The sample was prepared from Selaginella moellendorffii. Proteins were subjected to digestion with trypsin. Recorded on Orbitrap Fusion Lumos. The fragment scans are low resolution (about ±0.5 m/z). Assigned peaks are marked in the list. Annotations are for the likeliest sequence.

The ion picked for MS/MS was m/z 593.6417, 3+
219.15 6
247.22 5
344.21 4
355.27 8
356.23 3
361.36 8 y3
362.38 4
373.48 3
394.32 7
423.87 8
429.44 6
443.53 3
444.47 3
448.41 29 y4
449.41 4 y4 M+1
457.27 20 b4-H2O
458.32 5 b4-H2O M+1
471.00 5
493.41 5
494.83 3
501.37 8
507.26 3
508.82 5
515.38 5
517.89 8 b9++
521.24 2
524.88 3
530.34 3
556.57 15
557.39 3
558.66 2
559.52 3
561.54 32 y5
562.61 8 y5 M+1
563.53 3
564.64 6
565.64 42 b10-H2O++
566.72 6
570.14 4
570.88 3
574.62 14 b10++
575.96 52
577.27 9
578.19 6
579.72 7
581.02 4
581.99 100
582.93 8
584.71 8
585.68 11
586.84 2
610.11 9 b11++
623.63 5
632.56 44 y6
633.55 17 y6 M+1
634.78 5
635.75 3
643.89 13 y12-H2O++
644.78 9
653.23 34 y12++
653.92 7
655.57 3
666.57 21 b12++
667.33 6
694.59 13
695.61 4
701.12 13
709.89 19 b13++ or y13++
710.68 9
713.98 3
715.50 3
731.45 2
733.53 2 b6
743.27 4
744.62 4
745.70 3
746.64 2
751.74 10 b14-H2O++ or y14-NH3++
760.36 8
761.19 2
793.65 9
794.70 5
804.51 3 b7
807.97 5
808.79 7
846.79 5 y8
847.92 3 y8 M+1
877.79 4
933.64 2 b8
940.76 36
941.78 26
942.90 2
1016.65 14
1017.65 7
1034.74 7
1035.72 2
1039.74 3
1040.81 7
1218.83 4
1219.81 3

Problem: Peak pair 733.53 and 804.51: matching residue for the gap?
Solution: A gap of 70.98 fits alanine (A), residue mass 71.04.

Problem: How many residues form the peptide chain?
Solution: 16 amino acid residues.

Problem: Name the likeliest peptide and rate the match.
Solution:
1) EMTLEEAETLALSTLK, probability 99%

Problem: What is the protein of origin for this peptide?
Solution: Proteasome subunit alpha type (SELMODRAFT_267349, D8RG02), residues 186 to 201 (not unique: other genes encoding it, 1).

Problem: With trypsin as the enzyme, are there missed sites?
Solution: There are none.

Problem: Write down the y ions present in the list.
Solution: y3, y4, y5, y6, y8 and y12.

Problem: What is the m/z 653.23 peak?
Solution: The ion y12++ accounts for m/z 653.23: the last 12 residues (EEAETLALSTLK), charge 2+.